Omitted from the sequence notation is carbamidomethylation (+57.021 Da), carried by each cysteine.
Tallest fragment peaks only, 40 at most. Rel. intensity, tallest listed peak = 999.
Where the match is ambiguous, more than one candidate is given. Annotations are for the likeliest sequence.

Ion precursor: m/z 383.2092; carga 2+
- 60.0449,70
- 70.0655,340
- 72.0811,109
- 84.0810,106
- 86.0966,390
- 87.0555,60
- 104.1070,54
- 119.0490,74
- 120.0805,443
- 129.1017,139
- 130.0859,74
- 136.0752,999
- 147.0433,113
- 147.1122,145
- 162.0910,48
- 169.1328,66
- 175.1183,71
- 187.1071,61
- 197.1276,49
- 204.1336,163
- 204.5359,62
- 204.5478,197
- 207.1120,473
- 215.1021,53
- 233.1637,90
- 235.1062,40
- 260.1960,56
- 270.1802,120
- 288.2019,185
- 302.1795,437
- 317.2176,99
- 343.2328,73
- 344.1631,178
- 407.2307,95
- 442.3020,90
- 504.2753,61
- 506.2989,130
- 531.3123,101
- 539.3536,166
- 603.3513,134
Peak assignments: y1 147.11; y2 204.13; y3 317.22; y5 531.31; b2 235.11; y1-H2O 129.10; y1-NH3 130.09; y2-NH3 187.11; a1 60.04; a2 207.11; internal-VLG 270.18; Imm-V 72.08; Imm-K-NH3 84.08; Imm-L/I 86.10; Imm-F 120.08
Proposed sequence: SFDVLGK
Assignment confidence: confident, 98%
Modifications: none | Chemical formula: C35H56N8O11 | Precursor error: -3.9 ppm | Share of listed intensity explained: 39% | Species: Mus musculus | Order not shown by the fragments: S1-F2, D3-V4

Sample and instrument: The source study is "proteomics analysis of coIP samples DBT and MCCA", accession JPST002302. The sample was taken from Mus musculus. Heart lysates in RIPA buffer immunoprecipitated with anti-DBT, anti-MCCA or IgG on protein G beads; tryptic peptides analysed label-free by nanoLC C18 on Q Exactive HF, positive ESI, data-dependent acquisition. Sample details: treatment: anti-MCCA antibody pull-down. The peptides result from digestion with trypsin. The spectra were recorded with HCD fragmentation.